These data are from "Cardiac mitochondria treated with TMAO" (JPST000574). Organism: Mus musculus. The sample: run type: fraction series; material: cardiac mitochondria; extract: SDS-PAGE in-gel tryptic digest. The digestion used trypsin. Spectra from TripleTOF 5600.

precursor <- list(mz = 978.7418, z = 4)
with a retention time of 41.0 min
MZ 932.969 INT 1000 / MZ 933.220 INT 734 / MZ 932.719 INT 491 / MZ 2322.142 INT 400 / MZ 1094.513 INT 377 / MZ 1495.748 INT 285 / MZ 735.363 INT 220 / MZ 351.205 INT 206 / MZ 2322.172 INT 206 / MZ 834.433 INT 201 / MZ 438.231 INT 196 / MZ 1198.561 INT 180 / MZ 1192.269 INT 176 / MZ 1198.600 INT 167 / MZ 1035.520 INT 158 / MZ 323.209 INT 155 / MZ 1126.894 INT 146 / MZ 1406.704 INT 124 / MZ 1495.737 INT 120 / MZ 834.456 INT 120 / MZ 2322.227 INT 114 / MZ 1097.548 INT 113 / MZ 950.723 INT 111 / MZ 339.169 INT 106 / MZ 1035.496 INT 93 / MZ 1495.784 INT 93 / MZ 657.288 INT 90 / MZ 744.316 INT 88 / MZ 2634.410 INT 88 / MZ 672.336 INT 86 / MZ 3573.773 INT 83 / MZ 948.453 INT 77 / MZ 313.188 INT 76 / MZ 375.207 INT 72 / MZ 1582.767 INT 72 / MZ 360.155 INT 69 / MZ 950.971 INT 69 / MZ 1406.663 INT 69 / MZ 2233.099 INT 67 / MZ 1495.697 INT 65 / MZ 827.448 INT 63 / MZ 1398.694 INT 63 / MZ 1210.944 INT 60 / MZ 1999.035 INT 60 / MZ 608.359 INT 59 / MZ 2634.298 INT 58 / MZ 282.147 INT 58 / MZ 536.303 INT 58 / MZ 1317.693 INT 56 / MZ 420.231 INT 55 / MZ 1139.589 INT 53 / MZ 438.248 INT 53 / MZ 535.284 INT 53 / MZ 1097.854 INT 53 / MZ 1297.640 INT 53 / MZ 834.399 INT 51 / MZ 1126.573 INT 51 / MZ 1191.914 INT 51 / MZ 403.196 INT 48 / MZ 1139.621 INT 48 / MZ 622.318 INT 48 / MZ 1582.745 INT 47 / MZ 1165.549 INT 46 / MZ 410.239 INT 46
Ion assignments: 932.969 -> y35++++ iso1, 933.220 -> y35++++ iso2, 932.719 -> y35++++, 1495.748 -> y13, 351.205 -> int. PGPV, 2322.172 -> y21, 834.433 -> y7, 1198.561 -> y10, 1035.520 -> y9, 323.209 -> int. KPP, 1097.548 -> y30+++, 339.169 -> b4, 657.288 -> int. PEAPFD, 672.336 -> int. PFDPSK, 3573.773 -> y33, 313.188 -> int. PSK, 1582.767 -> y14, 360.155 -> int. PFD, 1398.694 -> y12, 1210.944 -> y34+++, 2634.298 -> y24, 282.147 -> b3, 1317.693 -> y24++, 535.284 -> b6, 1297.640 -> y11, 1126.573 -> y31+++, 1191.914 -> y33+++, 622.318 -> b7, 410.239 -> int. PSKP
Sequence: (ac)-AAPGPVSPEAPFDPSKPPVIEGFSPTVYSNPEGFKEK
Conf.: 90%
Lower-ranked matches: none in contention
Modifications: acetylation on the N-terminus; Formula: C181H267N41O56; Monoisotopic mass: 3910.9305 Da; Bond coverage: 14 of 36; Taxon: Mus musculus; Order not shown by the fragments: A1-A2, P5-V6, P8-D13, P14-K16, P17-F23, S29-N30, P31-K37